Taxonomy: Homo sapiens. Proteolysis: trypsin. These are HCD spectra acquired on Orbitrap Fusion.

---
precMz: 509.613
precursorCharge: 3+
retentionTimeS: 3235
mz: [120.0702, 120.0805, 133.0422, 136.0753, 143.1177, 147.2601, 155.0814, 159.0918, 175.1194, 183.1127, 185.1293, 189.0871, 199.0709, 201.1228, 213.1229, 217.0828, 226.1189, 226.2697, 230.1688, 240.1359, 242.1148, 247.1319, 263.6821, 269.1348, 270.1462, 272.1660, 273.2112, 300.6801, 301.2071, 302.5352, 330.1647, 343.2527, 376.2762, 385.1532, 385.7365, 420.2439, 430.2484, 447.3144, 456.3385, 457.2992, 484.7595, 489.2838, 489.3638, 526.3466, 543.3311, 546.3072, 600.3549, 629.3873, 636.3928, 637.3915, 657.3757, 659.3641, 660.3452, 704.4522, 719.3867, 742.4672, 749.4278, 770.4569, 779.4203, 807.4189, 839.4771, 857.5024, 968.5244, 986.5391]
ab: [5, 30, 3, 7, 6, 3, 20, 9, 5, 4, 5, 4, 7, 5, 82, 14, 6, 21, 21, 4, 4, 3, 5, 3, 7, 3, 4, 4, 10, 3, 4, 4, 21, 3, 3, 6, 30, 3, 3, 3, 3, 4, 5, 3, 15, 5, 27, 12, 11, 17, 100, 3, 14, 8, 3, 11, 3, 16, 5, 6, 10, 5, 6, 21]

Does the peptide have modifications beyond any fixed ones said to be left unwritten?
Yep: a TMT 6/10/11-plex tag on the N-terminus.

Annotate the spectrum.
y2 +PP at 213.1229 | y3 +G at 270.1462 | b1 +[+229.1629]-A at 301.2071 | b2 +E at 430.2484 | b3 +L at 543.3311 | b4 +G at 600.3549 | b5 +G at 657.3757 | b6 +I at 770.4569 | b7 +S at 857.5024 | b8 +E at 986.5391 | b7-H2O at 839.4771 | b8-H2O at 968.5244 | a1 at 273.2112 | a6 at 742.4672 | int(GP) at 155.0814 | int(IS-H2O) at 183.1127 | int(LA) at 185.1293 | int(SE-CO) at 189.0871 | int(SE-H2O) at 199.0709 | int(IS) at 201.1228 | int(SE) at 217.0828 | int(SGP) at 242.1148 | int(ISE) at 330.1647 | whole tag at 230.1688

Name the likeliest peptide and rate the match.
[+229.1629]-AELGGISELASGPP (confident)

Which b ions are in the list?
b1, b2, b3, b4, b5, b6, b7 and b8.

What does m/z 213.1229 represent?
m/z 213.1229 is labelled y2, which refers to the last 2 residues (PP), charge 1+.

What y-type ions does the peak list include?
y2 and y3.

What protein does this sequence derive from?
Isoform 5 of Solute carrier family 41 member 3 (SLC41A3, Q96GZ6-5), residues 465 to 478; the same sequence is also encoded elsewhere (other genes: 2).